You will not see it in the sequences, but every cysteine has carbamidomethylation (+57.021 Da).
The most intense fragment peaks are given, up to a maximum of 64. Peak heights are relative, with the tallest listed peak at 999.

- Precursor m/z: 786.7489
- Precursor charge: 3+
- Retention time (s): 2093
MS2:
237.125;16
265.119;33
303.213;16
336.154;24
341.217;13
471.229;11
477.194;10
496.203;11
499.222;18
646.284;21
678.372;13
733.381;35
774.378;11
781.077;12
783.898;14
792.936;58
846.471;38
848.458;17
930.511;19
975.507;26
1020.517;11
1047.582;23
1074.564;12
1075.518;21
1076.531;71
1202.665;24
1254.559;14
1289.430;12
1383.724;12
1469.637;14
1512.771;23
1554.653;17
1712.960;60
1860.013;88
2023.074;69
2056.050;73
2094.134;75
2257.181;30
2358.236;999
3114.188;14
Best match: TYAYFKPGIDKVEISDLDKR (firm, 99%)
PTMs: none; Elemental formula: C108H168N26O33; Calculated mass: 2357.2267 Da; Explained intensity: 87%; Backbone bonds with an ion: 12 of 19; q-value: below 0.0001; From protein: DUF4136 domain-containing protein (SAMN05444388_11386, A0A1M6S526); Position in protein: 38-57; Organism: Flavobacterium johnsoniae; Residues whose order the peaks leave open: P7-D10, S15-D18, K19-R20
Matched peaks:
- y2, 303.213
- y6, 733.381
- y7, 846.471
- y8, 975.507
- y9, 1074.564
- y10, 1202.665
- y14²⁺, 792.936
- y15, 1712.960
- y16, 1860.013
- y16²⁺, 930.511
- y17, 2023.074
- y18, 2094.134
- y19, 2257.181
- b2, 265.119
- b3, 336.154
- b4, 499.222
- b5, 646.284
- b6, 774.378
- b12, 1383.724
- b13, 1512.771
- b18, 2056.050
- y15-NH3²⁺, 848.458
- a2, 237.125
- precursor-NH3³⁺, 781.077
- precursor, 2358.236

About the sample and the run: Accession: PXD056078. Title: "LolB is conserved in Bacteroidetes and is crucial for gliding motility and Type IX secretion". The sample material stems from Flavobacterium johnsoniae. Protease used: trypsin. Which instrument? timsTOF Pro.